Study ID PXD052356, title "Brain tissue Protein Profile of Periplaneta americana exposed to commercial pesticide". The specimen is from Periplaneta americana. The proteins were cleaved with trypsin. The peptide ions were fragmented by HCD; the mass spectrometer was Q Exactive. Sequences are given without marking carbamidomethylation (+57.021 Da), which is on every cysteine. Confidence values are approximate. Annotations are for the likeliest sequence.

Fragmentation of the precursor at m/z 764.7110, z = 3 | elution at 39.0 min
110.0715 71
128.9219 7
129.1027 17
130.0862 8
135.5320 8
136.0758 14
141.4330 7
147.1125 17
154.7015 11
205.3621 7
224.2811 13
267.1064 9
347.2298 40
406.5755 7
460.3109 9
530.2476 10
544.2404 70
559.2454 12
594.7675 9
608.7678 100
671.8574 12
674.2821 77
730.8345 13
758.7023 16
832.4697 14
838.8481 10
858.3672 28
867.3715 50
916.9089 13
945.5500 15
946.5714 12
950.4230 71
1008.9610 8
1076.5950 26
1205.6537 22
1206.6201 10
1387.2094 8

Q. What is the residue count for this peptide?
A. 20 amino acid residues.

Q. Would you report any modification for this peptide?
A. Yes. The peptide carries the following: deamidation on N5.

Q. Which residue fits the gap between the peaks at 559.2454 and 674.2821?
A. The residue mass of aspartate (D) is 115.0269, which matches the gap of 115.0367.

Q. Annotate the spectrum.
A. 110.0715 [H immonium], 129.1027 [y1-H2O+], 130.0862 [y1-NH3+], 136.0758 [Y immonium], 147.1125 [y1+], 267.1064 [internal HE], 347.2298 [y3+], 460.3109 [y4+], 544.2404 [b9++], 559.2454 [b5+], 608.7678 [b10++], 671.8574 [y12++], 674.2821 [b6+], 730.8345 [b12++], 758.7023 [prec-H2O+++], 832.4697 [y8+], 838.8481 [b14++], 858.3672 [b15-H2O++], 867.3715 [b15++], 916.9089 [b16++], 945.5500 [y9+], 950.4230 [b8+], 1076.5950 [y10+], 1205.6537 [y11+]

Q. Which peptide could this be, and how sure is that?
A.
1. TREGN[+0.9840]DLYHEMIESGVISLK [95%]

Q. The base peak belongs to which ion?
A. The annotation at m/z 608.7678 is b10++, which stands for the first 10 residues (TREGNDLYHE), charge 2+.